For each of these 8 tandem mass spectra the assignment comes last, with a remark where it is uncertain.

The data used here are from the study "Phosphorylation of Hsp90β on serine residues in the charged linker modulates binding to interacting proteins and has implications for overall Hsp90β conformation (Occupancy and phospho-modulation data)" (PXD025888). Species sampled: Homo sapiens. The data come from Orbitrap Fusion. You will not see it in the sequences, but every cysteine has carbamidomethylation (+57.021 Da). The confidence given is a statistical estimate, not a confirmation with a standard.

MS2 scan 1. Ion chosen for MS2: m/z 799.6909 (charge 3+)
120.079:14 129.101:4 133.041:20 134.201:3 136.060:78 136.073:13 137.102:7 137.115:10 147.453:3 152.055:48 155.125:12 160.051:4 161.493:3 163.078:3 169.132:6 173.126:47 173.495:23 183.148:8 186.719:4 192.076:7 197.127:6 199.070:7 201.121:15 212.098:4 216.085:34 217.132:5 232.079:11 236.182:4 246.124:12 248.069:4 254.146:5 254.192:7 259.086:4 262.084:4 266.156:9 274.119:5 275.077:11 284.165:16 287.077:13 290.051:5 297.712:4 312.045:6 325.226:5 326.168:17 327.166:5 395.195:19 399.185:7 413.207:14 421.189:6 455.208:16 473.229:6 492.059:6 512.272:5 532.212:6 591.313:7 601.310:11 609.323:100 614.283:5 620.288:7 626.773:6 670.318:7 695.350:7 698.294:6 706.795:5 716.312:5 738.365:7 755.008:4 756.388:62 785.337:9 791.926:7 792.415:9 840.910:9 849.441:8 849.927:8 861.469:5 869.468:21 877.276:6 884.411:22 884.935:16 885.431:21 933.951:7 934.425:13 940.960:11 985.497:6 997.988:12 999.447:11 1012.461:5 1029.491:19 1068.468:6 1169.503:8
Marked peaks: 155.125 y1+ | 284.165 y2+ | 413.207 y3+ | 512.272 y4+ | 609.323 y5+ | 756.388 y6+ | 869.468 y7+ | 1029.491 y8+ | 532.212 b5+ | 785.337 b7+ | 884.411 b8+ | 999.447 b9+ | 137.115 y1-H2O+ | 266.156 y2-H2O+ | 395.195 y3-H2O+ | 591.313 y5-H2O+ | 738.365 y6-H2O+ | 1012.461 y8-NH3+ | 840.910 y14-H3PO4++ | 940.960 y16-H3PO4++ | 997.988 y17-H3PO4++ | 287.077 b3-H2O+ | 1068.468 b10-H3PO4+ | 1169.503 b11-H3PO4+ | 326.168 int(PVE) | 421.189 int(CLF) | 455.208 int(PVEE) | 473.229 int(FPVE) | 120.079 imm F | 133.041 imm C(cam) | 327.166 int(PVE) iso1
Putative peptide: GSCNLSR(+10)VDS(ph)TTCLFPVEEK(+8) [moderate]; else GSCNLSR(+10)VDST(ph)TCLFPVEEK(+8) [very low]; else GSCNLSR(+10)VDSTT(ph)CLFPVEEK(+8) [very low]
The doubt is over which residue is modified.

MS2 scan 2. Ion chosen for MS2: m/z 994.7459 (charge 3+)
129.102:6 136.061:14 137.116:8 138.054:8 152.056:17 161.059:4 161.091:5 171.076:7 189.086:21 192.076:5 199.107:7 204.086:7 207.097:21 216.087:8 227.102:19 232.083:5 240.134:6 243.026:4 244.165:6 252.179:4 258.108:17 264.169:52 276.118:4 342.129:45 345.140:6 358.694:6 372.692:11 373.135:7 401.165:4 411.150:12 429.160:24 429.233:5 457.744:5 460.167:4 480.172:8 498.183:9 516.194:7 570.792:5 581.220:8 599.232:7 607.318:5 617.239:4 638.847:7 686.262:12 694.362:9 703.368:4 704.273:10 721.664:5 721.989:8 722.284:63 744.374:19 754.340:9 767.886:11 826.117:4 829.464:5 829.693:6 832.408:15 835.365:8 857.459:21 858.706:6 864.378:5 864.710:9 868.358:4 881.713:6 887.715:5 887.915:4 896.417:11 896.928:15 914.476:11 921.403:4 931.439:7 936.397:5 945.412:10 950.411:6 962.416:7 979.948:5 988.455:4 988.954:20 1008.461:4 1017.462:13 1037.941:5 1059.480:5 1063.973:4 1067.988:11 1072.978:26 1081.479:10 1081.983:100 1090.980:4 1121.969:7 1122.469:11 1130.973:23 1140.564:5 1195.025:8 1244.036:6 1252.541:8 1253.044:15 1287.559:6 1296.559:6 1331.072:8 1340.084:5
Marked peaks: 207.097 y2+ | 722.284 y7+ | 264.169 b2+ | 607.318 b6+ | 744.374 b7+ | 372.692 b7++ | 857.459 b8+ | 429.233 b8++ | 914.476 b9+ | 457.744 b9++ | 1140.564 b11+ | 570.792 b11++ | 638.847 b12++ | 703.368 b13++ | 767.886 b14++ | 832.408 b15++ | 896.928 b16++ | 1037.941 b18++ | 1130.973 b20++ | 1244.036 b22++ | 189.086 y2-H2O+ | 276.118 y3-H2O+ | 704.273 y7-H2O+ | 694.362 b13-H2O++ | 887.915 b16-H2O++ | 931.439 b17-H3PO4++ | 988.954 b18-H3PO4++ | 1017.462 b19-H3PO4++ | 1081.983 b20-H3PO4++ | 1121.969 b20-H2O++ | 1122.469 b20-NH3++ | 1195.025 b22-H3PO4++ | 1252.541 b23-H3PO4++ | 829.464 a8+ | 199.107 int(PE-CO) | 227.102 int(PE) | 342.129 int(PED) | 429.160 int(PEDS) | 516.194 int(PEDSS) | 617.239 int(PEDSST) | 1253.044 b23-H3PO4++ iso1
Putative peptide: R(+10)PGTQGHLGPEK(+8)EEEES(ph)DGEPEDSSTS [very high]
Monoisotopic mass: 2981.2166 Da
Precursor mass error: -0.3 ppm
Order not shown by the fragments: R1-P2, G3-G6, P10-E11, S17-D18, G19-E20, P21-E22, D23-S25, T26-S27

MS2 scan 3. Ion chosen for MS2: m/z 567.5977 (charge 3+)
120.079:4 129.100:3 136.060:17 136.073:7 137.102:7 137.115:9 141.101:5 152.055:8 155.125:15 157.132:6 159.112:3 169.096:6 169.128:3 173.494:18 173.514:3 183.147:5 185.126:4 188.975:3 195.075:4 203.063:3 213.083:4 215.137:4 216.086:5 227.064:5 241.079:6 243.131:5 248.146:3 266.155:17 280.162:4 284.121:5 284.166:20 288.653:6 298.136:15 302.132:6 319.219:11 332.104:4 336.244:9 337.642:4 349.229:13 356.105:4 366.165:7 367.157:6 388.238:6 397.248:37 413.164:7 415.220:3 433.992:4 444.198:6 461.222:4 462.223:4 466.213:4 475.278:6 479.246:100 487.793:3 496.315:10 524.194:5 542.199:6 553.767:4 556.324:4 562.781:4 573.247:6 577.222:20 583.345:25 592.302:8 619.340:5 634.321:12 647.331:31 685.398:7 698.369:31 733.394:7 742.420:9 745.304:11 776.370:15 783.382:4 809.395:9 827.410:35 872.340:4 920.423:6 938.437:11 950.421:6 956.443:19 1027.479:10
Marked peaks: 155.125 y1+ | 284.166 y2+ | 397.248 y3+ | 496.315 y4+ | 583.345 y5+ | 698.369 y6+ | 827.410 y7+ | 956.443 y8+ | 1027.479 y9+ | 562.781 y10++ | 577.222 b4+ | 337.642 b5++ | 745.304 b6+ | 137.115 y1-H2O+ | 266.155 y2-H2O+ | 809.395 y7-H2O+ | 938.437 y8-H2O+ | 553.767 y10-H2O++ | 366.165 b3-H3PO4+ | 479.246 b4-H3PO4+ | 288.653 b5-H3PO4++ | 647.331 b6-H3PO4+ | 776.370 b7-H3PO4+ | 141.101 int(PA-CO) | 169.096 int(PA) | 203.063 int(DS) | 215.137 int(LE-CO) | 243.131 int(LE) | 284.121 int(DSV-H2O) | 298.136 int(PAE) | 302.132 int(DSV) | 332.104 int(EDS) | 542.199 int(PAEED)
Putative peptide: K(+8)CS(ph)LPAEEDSVLEK(+8) [very high]
Monoisotopic mass: 1699.7711 Da
Precursor mass error: +0.1 ppm
Order not shown by the fragments: K1-L4

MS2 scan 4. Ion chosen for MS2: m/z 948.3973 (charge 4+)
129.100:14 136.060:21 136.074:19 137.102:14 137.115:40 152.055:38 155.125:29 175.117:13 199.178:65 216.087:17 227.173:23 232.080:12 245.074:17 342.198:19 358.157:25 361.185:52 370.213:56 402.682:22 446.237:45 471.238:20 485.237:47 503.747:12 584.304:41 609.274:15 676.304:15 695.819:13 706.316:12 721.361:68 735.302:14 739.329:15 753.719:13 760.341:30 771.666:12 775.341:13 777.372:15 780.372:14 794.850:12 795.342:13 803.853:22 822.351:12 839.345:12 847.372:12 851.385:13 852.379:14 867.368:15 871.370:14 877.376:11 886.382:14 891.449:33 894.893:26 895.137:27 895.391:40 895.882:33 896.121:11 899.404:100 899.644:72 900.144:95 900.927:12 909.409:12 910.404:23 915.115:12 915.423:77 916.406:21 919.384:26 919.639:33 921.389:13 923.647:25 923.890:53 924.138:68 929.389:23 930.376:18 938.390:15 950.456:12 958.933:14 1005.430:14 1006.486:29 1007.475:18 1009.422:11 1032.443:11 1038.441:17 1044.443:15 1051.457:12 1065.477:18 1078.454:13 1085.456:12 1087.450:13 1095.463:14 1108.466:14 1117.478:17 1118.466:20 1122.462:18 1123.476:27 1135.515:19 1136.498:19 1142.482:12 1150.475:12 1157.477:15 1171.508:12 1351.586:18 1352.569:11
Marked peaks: 155.125 y1+ | 370.213 y3+ | 485.237 y4+ | 584.304 y5+ | 721.361 y6+ | 361.185 y6++ | 891.449 y8+ | 446.237 y8++ | 1006.486 y9+ | 503.747 y9++ | 1135.515 y10+ | 1351.586 y12+ | 676.304 y12++ | 227.173 b2+ | 342.198 b3+ | 471.238 b4+ | 695.819 b12++ | 760.341 b13++ | 803.853 b14++ | 137.115 y1-H2O+ | 775.341 y14-H3PO4++ | 1087.450 y19-H3PO4++ | 794.850 b14-H2O++ | 795.342 b14-NH3++ | 851.385 b15-H2O++ | 894.893 b16-H3PO4++ | 958.933 b17-H3PO4++ | 199.178 a2+ | 923.890 precursor-H3PO4++++ | 358.157 int(LDE) | 895.391 b16-H3PO4++ iso1 | 895.882 b16-H3PO4++ iso2 | 924.138 precursor-H3PO4++++ iso1 | 1007.475 y9+ iso1 | 1352.569 y12+ iso1
Putative peptide: ILDELDK(+8)DDSTHESLS(ph)QES(ph)ESEEDGIHVDSQK(+8) [low]; else ILDELDK(+8)DDSTHES(ph)LSQES(ph)ESEEDGIHVDSQK(+8) [low]
The doubt is over which residue is modified.

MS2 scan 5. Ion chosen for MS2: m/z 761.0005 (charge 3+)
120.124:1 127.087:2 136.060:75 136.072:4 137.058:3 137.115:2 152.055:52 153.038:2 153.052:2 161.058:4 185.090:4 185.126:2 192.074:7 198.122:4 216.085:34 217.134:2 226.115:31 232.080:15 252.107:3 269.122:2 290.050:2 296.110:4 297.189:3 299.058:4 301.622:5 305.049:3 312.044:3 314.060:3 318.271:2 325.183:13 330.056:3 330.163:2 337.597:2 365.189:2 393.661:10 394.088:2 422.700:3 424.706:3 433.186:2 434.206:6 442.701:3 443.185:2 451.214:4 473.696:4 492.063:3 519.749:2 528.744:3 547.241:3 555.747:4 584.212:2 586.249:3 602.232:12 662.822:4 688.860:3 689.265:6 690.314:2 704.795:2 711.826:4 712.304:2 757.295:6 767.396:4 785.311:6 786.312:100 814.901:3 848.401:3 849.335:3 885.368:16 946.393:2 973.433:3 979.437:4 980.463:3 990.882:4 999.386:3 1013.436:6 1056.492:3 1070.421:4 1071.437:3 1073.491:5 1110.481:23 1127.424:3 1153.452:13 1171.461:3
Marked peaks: 185.126 y1+ | 602.232 y4+ | 301.622 y4++ | 689.265 y5+ | 786.312 y6+ | 393.661 y6++ | 1013.436 y8+ | 1110.481 y9+ | 555.747 y9++ | 252.107 b2+ | 365.189 b3+ | 757.295 b6+ | 885.368 b7+ | 443.185 b7++ | 999.386 b9+ | 1070.421 b10+ | 1171.461 b11+ | 586.249 b11++ | 547.241 y9-NH3++ | 690.314 y13-NH3++ | 434.206 b4-H3PO4+ | 330.163 b6-H3PO4++ | 422.700 b8-H3PO4++ | 451.214 b9-H3PO4++ | 1073.491 b11-H3PO4+ | 1153.452 b11-H2O+ | 325.183 int(PQV) | 1071.437 b10+ iso1
Putative peptide: NHLS(ph)PQQGGATPQVPSPCCR(+10) [very high]
Monoisotopic mass: 2279.9805 Da
Precursor mass error: -0.3 ppm
Order not shown by the fragments: N1-H2, S4-Q6, Q13-V14, P17-C19

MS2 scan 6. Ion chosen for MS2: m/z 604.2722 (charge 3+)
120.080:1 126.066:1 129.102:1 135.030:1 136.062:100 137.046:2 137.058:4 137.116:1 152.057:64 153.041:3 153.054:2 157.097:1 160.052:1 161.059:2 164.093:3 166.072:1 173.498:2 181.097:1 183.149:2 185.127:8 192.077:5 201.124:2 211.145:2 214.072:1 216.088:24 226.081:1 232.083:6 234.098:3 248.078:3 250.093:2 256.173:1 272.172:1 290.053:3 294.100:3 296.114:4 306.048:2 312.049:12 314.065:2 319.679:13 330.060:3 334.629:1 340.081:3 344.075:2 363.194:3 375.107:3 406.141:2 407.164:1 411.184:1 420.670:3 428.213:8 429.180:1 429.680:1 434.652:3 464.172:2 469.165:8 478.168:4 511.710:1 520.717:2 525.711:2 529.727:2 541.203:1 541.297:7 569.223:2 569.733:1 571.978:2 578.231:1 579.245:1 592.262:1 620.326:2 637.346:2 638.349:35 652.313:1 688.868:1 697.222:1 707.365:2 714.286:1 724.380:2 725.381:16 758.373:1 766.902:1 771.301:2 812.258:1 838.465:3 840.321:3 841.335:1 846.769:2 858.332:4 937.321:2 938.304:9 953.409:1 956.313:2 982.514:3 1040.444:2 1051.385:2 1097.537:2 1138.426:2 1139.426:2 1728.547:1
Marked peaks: 185.127 y1+ | 428.213 y3+ | 541.297 y4+ | 638.349 y5+ | 319.679 y5++ | 725.381 y6+ | 363.194 y6++ | 838.465 y7+ | 982.514 y9+ | 1097.537 y10+ | 411.184 y3-NH3+ | 707.365 y6-H2O+ | 652.313 y12-H2O++ | 375.107 b3-H2O+ | 812.258 b7-NH3+ | 406.141 b7-H2O++ | 434.652 b8-H2O++ | 956.313 b9-NH3+ | 478.168 b9-H2O++ | 578.231 b11-H2O++
Putative peptide: QPS(ph)PSHDGSLSPLQDR(+10) [low]; else QPSPS(ph)HDGSLSPLQDR(+10) [very low]
The doubt is over which residue is modified.

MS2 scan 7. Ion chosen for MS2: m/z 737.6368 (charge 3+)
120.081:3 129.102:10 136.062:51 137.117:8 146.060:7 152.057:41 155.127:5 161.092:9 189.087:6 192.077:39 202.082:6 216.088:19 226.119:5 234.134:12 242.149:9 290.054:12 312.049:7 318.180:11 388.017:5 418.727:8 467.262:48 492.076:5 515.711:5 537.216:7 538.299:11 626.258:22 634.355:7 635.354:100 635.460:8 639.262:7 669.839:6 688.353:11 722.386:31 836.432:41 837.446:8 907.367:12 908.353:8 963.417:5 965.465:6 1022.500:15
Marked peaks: 242.149 y2+ | 467.262 y4+ | 234.134 y4++ | 538.299 y5+ | 635.354 y6+ | 318.180 y6++ | 722.386 y7+ | 836.432 y8+ | 965.465 y9+ | 1022.500 y10+ | 189.087 b2+ | 626.258 b7+ | 537.216 b6-H2O+ | 907.367 b10-H3PO4+ | 639.262 b14-H3PO4++ | 161.092 a2+ | 202.082 int(NS) | 226.119 int(PQ) | 837.446 y8+ iso1
Putative peptide: TSGGDHAPDS(ph)PSGENSPAPQGR(+10) [high]; else TSGGDHAPDSPS(ph)GENSPAPQGR(+10) [very low]
The doubt is over which residue is modified.
Monoisotopic mass: 2209.8901 Da
Precursor mass error: -0.7 ppm
Order not shown by the fragments: T1-S2, G3-A7, P8-S12, P19-Q20, G21-R22

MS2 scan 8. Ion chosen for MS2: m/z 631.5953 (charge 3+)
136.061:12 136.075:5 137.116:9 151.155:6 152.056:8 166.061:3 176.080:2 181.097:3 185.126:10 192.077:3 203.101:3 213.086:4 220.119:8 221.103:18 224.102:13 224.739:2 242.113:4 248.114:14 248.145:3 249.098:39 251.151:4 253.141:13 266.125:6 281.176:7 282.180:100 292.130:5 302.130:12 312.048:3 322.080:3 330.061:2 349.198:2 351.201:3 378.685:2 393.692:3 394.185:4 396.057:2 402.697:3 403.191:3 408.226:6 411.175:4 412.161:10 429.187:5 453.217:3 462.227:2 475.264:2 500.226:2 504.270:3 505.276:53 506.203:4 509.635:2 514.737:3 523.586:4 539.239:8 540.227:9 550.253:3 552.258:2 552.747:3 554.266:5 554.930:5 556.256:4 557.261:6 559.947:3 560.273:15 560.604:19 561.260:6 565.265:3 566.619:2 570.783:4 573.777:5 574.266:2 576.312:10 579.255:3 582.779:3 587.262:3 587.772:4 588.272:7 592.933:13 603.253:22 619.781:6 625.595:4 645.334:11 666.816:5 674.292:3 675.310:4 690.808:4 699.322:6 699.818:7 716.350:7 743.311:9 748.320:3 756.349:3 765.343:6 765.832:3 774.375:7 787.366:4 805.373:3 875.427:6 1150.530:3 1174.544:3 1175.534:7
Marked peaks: 185.126 y1+ | 282.180 y2+ | 506.203 y4+ | 603.253 y5+ | 302.130 y5++ | 674.292 y6+ | 266.125 b2+ | 429.187 b3+ | 462.227 b7++ | 351.201 y3-H3PO4+ | 408.226 y4-H3PO4+ | 505.276 y5-H3PO4+ | 253.141 y5-H3PO4++ | 576.312 y6-H3PO4+ | 743.311 y7-H3PO4+ | 619.781 y11-H3PO4++ | 765.343 y13-H3PO4++ | 248.114 b2-H2O+ | 249.098 b2-NH3+ | 411.175 b3-H2O+ | 412.161 b3-NH3+ | 539.239 b4-H2O+ | 540.227 b4-NH3+ | 805.373 b6-NH3+ | 402.697 b6-H2O++ | 403.191 b6-NH3++ | 453.217 b7-H2O++ | 561.260 b9-H3PO4++ | 625.595 precursor-H2O+++ | 292.130 int(YQ) | 322.080 int(PGS(ph)) | 136.075 imm Y | 765.832 y13-H3PO4++ iso1
Putative peptide: QHYQK(+8)ETES(ph)APGS(ph)PR(+10) [high]
Monoisotopic mass: 1891.7622 Da
Precursor mass error: +1.0 ppm
Order not shown by the fragments: Q1-H2, Q4-T7, E8-S9, G12-S13